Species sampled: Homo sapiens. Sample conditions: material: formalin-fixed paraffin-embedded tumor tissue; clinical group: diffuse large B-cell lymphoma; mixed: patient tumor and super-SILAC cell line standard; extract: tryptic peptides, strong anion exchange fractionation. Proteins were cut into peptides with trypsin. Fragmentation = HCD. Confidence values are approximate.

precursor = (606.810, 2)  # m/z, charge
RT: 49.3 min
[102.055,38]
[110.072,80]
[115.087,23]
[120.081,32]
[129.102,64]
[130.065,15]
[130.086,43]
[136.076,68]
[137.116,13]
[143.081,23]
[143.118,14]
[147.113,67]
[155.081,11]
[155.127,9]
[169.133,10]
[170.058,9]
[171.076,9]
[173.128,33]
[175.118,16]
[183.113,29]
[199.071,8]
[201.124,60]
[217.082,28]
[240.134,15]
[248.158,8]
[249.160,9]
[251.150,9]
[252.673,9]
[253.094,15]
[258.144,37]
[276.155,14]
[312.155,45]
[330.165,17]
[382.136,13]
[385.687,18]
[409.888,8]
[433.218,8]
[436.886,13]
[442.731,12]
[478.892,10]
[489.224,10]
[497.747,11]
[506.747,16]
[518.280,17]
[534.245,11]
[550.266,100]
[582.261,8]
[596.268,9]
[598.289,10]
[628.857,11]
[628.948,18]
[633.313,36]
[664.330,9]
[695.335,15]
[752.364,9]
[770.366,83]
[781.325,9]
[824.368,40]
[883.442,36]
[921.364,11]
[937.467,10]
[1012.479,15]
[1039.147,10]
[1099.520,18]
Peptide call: LSELHDEIEK
Confidence: 0.99
Mods: none; Explained intensity: 70%; Source protein: Centriolin (CNTRL, Q7Z7A1); Residues: 453-462; Taxon: Homo sapiens; Observed mass: 1211.605 Da; Order not fixed by the main ion series: none
Fragment ions: 147.113 is y1 +K, 276.155 is y2 +E, 518.280 is y4 +EI, 633.313 is y5 +D, 770.366 is y6 +H, 385.687 is y6++, 883.442 is y7 +L, 1012.479 is y8 +E, 506.747 is y8++, 1099.520 is y9 +S, 550.266 is y9++, 201.124 is b2 +LS, 330.165 is b3 +E, 695.335 is b6 +LHD, 824.368 is b7 +E, 937.467 is b8 +I, 129.102 is y1-H2O, 130.086 is y1-NH3, 258.144 is y2-H2O, 752.364 is y6-H2O, 433.218 is y7-H2O++, 497.747 is y8-H2O++, 183.113 is b2-H2O, 312.155 is b3-H2O, 173.128 is a2, 598.289 is precursor-NH3++, 199.071 is internal SE-H2O, 217.082 is internal SE, 251.150 is internal LH, 253.094 is internal HD, 382.136 is internal HDE, 102.055 is imm(E), 110.072 is imm(H)